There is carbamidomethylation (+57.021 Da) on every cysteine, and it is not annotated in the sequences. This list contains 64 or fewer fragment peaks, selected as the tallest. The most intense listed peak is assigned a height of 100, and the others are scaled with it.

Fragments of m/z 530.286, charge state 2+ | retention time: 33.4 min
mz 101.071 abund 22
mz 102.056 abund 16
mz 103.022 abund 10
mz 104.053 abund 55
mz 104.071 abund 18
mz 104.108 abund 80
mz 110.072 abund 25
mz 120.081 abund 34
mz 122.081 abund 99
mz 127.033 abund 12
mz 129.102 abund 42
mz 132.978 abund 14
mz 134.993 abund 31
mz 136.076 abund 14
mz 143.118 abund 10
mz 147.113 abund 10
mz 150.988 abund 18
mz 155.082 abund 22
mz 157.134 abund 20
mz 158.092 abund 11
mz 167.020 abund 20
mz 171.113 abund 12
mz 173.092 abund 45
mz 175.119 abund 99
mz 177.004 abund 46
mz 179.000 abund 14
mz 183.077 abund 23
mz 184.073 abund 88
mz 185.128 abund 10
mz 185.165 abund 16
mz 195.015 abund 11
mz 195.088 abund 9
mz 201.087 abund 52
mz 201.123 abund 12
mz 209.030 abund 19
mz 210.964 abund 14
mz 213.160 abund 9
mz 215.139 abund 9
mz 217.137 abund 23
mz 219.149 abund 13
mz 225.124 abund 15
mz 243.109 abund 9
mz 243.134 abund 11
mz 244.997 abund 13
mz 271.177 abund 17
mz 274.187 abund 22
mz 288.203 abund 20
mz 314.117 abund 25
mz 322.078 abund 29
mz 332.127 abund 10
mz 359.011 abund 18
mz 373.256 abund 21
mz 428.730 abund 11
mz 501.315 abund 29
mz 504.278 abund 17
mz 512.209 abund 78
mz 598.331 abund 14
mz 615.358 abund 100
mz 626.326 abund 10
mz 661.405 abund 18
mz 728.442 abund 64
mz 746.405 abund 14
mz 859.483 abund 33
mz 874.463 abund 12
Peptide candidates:
#1 EAMLNQVVR, 99%
Chemical formula: C44H78N14O14S; Calculated monoisotopic mass: 1058.5543 Da; Matched intensity: 37%; Cleavages seen: 7 of 8; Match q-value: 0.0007; Measured neutral mass: 1058.557 Da
Peak identities: Imm-Q at 101.071, a1 at 102.056, Imm-M at 104.053, y1-NH3 at 158.092, a2 at 173.092, y1 at 175.119, b2-H2O at 183.077, b2 at 201.087, y2 at 274.187, b3-H2O at 314.117, b3 at 332.127, y3 at 373.256, y4 at 501.315, y5-NH3 at 598.331, y5 at 615.358, y6 at 728.442, y7 at 859.483

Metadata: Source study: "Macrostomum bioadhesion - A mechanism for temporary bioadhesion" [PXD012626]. Organism(s): Macrostomum lignano. Recorded for this sample: strain: DV1. For digestion, trypsin was used. Instrument: Q Exactive (fragmentation by HCD).